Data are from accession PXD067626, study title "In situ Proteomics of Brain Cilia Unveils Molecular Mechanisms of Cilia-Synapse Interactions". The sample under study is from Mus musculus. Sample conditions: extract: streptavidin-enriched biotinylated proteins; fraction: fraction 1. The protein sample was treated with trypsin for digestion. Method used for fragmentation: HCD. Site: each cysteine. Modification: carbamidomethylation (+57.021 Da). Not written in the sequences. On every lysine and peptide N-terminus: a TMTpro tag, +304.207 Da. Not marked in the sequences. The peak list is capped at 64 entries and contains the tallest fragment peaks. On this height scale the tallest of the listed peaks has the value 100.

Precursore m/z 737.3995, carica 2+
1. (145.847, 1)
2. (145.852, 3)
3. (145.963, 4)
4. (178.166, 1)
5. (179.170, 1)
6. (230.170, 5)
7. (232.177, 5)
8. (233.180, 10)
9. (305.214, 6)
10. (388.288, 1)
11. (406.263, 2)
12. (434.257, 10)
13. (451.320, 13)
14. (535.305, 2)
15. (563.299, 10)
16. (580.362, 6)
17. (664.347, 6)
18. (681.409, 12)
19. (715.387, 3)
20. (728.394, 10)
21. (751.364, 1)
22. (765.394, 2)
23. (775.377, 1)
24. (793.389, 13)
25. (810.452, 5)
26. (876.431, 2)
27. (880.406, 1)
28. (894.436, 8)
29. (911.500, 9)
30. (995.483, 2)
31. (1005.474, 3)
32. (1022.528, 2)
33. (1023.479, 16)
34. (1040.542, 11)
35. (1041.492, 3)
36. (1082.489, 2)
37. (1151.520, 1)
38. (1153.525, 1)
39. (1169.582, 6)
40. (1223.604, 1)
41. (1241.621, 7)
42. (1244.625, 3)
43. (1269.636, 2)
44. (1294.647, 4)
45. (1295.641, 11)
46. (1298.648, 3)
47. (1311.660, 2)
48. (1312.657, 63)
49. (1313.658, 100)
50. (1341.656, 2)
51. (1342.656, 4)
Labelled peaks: y1 = 451.320, y2 = 580.362, y3 = 681.409, y4 = 810.452, y5 = 911.500, y6 = 1040.542, b1 = 434.257, b2 = 563.299, b3 = 664.347, b4 = 793.389, b5 = 894.436, b6 = 1023.479, y6-18 = 1022.528, b4-18 = 775.377, b5-18 = 876.431, b6-18 = 1005.474, a1 = 406.263, a2 = 535.305, a4 = 765.394, a6 = 995.483, prec-18^2 = 728.394, tag ion = 305.214
Leading candidate: EETETEK
Reliability: very high
Precursor mass error: -0.7 ppm
Share of listed intensity explained: 37%
Bonds covered: 6 of 6
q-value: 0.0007
Source protein: Proteasome activator complex subunit 4 (Psme4, Q5SSW2)
Position in protein: 568-574
Precursor neutral mass: 1472.784 Da
Order not fixed by the main ion series: none